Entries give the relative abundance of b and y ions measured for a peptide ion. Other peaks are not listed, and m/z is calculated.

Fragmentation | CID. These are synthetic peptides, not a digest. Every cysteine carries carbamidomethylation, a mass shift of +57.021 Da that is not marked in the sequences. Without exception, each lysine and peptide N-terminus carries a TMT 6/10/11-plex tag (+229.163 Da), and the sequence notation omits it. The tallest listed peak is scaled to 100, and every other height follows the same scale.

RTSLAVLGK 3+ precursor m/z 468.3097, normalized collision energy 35
244.163;1 b2(2+)
273.694;7 y3(2+)
287.679;4 b3(2+)
344.221;6 b4(2+)
376.276;11 y1
379.740;34 b5(2+)
415.289;32 y6(2+)
429.274;54 b6(2+)
433.297;100 y2
458.805;4 y7(2+)
485.816;32 b7(2+)
514.327;5 b8(2+)
546.381;52 y3
645.450;9 y4
687.435;3 b4
716.487;4 y5
758.472;16 b5
829.571;3 y6
857.541;14 b6
970.625;1 b7

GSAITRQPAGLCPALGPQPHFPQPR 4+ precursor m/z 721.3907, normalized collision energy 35
249.145;2 y4(2+)
272.172;3 y2
287.192;1 b1
374.224;1 b2
391.209;4 y6(2+)
408.250;8 b6(2+)
439.735;18 y7(2+)
445.261;5 b3
448.911;1 y12(3+)
472.280;6 b7(2+)
497.283;50 y4
503.764;2 y8(2+)
534.605;9 y14(3+)
552.291;22 y9(2+)
556.325;7 b9(2+)
558.345;9 b4
572.300;7 y15(3+)
580.802;46 y10(2+)
584.835;20 b10(2+)
591.307;3 y16(3+)
614.986;8 y17(3+)
637.344;21 y11(2+)
641.377;45 b11(2+)
644.352;37 y5
647.337;10 y18(3+)
659.393;5 b5
672.862;8 y12(2+)
690.023;51 y19(3+)
742.057;7 y20(3+)
747.070;56 b20(3+)
769.919;11 b13(2+)
775.739;6 y21(3+)
781.410;20 y6
796.093;37 b21(3+)
801.404;10 y14(2+)
805.438;85 b14(2+)
813.434;7 y22(3+)
815.494;6 b6
828.444;5 b22(3+)
837.113;5 y23(3+)
857.946;6 y15(2+)
861.980;99 b15(2+)
866.124;5 y24(3+)
871.130;20 b23(3+)
878.463;83 y7
886.457;5 y16(2+)
890.490;100 b16(2+)
903.481;7 b24(3+)
921.975;4 y17(2+)
939.017;4 b17(2+)
943.552;3 b7
1003.046;41 b18(2+)
1006.522;2 y8
1034.531;1 y19(2+)
1051.573;1 b19(2+)
1103.574;9 y9
1111.642;1 b9
1112.581;2 y20(2+)
1160.596;17 y10
1168.664;1 b10
1193.636;1 b21(2+)
1273.680;3 y11
1281.748;2 b11
1441.770;2 y13

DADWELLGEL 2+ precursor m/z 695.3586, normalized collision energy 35
261.145;7 y2
318.166;15 y3
345.197;7 b1
431.250;15 y4
531.261;4 b3
544.334;19 y5
673.377;22 y6
717.341;11 b4
846.383;48 b5
959.467;85 b6
1045.520;4 y9
1072.551;100 b7
1129.573;26 b8
1258.615;4 b9